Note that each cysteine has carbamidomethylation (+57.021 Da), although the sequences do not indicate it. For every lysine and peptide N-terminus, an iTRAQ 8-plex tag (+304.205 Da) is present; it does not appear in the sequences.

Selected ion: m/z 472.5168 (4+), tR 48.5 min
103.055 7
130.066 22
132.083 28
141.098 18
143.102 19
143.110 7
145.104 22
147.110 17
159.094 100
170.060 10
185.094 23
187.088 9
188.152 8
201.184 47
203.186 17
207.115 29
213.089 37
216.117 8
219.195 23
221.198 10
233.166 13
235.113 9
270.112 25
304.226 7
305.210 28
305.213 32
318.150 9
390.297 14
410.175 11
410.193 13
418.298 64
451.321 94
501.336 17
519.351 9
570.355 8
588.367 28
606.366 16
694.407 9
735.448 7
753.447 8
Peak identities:
451.321 y1
694.407 y3
418.298 b1
519.351 b2
606.366 b3
753.447 b4
501.336 b2-18
588.367 b3-18
735.448 b4-18
390.297 a1
185.094 internal DP-28
213.089 internal DP
270.112 internal PDG
159.094 imm(W)
305.213 intact tag
Peptide: ITSFLDPDGWK
Est. probability: 99%
Molecular formula: C74[13C]14H135N19[15N]2O24; Precursor mass error: -1.0 ppm; Intensity explained: 55%; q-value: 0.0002; Residues whose order the peaks leave open: L5-D8, G9-W10

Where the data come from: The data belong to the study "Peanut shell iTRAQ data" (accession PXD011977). The sample material stems from Arachis hypogaea. Sample details: run type: fraction series; material: shell; extract: high-pH reversed-phase peptide fraction; itraq channels: mixed treatment conditions. Peptides were generated by digestion with trypsin. Instrument of acquisition: TripleTOF 5600.